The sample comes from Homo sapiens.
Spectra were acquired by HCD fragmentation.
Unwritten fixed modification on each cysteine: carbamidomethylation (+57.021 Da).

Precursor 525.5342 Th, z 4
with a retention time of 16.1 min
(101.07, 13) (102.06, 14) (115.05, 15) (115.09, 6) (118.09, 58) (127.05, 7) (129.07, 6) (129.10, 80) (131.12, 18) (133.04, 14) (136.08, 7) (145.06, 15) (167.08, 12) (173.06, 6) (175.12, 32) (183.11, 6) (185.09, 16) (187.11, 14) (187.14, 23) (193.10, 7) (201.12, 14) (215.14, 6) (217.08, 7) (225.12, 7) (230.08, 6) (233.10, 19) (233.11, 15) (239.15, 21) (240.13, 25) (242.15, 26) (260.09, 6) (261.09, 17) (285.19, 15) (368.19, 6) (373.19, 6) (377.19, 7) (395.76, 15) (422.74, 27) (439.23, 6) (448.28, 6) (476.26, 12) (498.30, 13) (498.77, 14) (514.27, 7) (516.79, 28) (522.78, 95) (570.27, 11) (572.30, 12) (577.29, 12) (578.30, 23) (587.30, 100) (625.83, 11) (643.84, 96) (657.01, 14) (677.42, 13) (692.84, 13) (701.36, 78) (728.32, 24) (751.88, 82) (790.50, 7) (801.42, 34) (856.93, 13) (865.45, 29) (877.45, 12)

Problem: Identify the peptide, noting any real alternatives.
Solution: LQKQVTDLEAEREQKQR
Estimated confidence: 99%
Other candidates: none

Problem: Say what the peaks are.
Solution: 101.07 = imm Q | 102.06 = imm E | 175.12 = y1 | 183.11 = VT-H2O internal | 201.12 = VT internal | 217.08 = TD internal | 225.12 = b2-NH3 | 242.15 = b2 | 422.74 = y6^2 | 498.30 = b4 | 514.27 = b13^3 | 522.78 = y8^2 | 578.30 = y9-H2O^2 | 587.30 = y9^2 | 643.84 = y10^2 | 692.84 = y11-NH3^2 | 701.36 = y11^2 | 751.88 = y12^2 | 801.42 = y13^2 | 856.93 = y14-NH3^2 | 865.45 = y14^2

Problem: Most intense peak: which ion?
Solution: What appears at m/z 587.30 is y9^2, namely the last 9 residues (EAEREQKQR), charge 2+.

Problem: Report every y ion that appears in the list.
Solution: y1, y6, y8, y9, y10, y11, y12, y13 and y14.

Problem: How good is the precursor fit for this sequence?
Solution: That is an error of -2.6 ppm, since the calculated m/z is 525.5355.

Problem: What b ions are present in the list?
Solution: b2, b4 and b13.